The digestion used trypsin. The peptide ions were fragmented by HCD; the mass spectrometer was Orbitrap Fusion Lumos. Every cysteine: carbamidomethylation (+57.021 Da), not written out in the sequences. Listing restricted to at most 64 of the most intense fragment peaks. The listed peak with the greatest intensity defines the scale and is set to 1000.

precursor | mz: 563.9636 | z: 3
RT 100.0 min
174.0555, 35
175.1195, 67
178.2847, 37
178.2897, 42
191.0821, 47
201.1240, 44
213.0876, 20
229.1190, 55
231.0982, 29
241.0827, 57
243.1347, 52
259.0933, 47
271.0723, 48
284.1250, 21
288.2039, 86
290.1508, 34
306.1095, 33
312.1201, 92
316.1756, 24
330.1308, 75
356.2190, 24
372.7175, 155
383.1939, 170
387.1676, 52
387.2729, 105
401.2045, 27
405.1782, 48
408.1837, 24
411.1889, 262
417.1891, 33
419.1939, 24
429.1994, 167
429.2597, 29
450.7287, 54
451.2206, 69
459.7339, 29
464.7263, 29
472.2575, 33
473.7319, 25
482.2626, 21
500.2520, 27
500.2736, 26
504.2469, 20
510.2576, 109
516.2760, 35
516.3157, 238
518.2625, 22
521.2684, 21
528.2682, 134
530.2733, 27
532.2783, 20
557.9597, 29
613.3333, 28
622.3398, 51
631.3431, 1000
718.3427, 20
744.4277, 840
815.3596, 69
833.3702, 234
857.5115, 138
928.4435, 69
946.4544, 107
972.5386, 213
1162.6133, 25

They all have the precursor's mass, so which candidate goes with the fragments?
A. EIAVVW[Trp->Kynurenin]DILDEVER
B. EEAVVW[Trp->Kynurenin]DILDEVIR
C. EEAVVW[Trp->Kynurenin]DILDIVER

B - EEAVVW[Trp->Kynurenin]DILDEVIR. b and y ions matched to peaks: 3 for A, 19 for B and 17 for C.

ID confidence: 90%
Ion assignments: y1 175.1195 | y2 288.2039 | y3 387.2729 | y4 516.3157 | y5 631.3431 | y5(2+) 316.1756 | y6 744.4277 | y6(2+) 372.7175 | y7 857.5115 | y7(2+) 429.2597 | y8 972.5386 | y9 1162.6133 | b2 259.0933 | b3 330.1308 | b4 429.1994 | b5 528.2682 | b6 718.3427 | b7 833.3702 | b8 946.4544 | y5-H2O 613.3333 | y10-H2O(2+) 622.3398 | b2-H2O 241.0827 | b3-H2O 312.1201 | b4-H2O 411.1889 | b5-H2O 510.2576 | b7-H2O 815.3596 | b8-H2O 928.4435 | a2 231.0982 | a4 401.2045 | a5 500.2736 | precursor-H2O(3+) 557.9597 | int. DI-CO 201.1240 | int. DI 229.1190 | int. VW[Trp->Kynurenin] 290.1508 | int. W[Trp->Kynurenin]D 306.1095 | int. VW[Trp->Kynurenin]D 405.1782 | int. W[Trp->Kynurenin]DI 419.1939 | int. VVW[Trp->Kynurenin]D 504.2469 | int. VW[Trp->Kynurenin]DI 518.2625 | int. W[Trp->Kynurenin]DIL 532.2783